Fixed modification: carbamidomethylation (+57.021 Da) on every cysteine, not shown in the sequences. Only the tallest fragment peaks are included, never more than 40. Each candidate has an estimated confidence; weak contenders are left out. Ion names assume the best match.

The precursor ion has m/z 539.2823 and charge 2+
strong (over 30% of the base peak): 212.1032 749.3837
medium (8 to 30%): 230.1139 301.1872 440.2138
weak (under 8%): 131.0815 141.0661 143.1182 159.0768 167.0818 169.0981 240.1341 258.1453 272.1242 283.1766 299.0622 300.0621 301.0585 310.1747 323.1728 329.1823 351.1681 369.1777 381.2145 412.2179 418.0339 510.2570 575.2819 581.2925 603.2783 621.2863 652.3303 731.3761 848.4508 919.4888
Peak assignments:
  749.3837 y7
  212.1032 b3-H2O
  230.1139 b3
  301.1872 a4
  440.2138 PAAEA internal
  603.2783 PAAEAY internal
  919.4888 y9
  581.2925 y5
  652.3303 y6
  369.1777 PAAE internal
  848.4508 y8
  381.2145 y3
  329.1823 b4
  159.0768 b2
  240.1341 PAA internal
  510.2570 y4
  310.1747 y2
  169.0981 PA internal
  131.0815 a2
  141.0661 b2-H2O
  272.1242 AAE internal
  731.3761 y7-H2O
  258.1453 SAV internal
Peptide: ASAVPAAEAYK
Match probability: 0.99
Other contenders: -
Mass error: -0.2 ppm | Backbone bonds with an ion: 8 of 10 | Species: Trichoplusia ni

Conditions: Species in the dataset: Spodoptera frugiperda and Trichoplusia ni. The sample: strain: High Five; material: cells; extract: tryptic peptides, high pH reversed-phase prefractionated; method: MaxQuant Andromeda peak list, HCD FTMS. Proteins were subjected to digestion with trypsin. Fragment m/z values are singly charged equivalents where a charge could be assigned, and as recorded otherwise.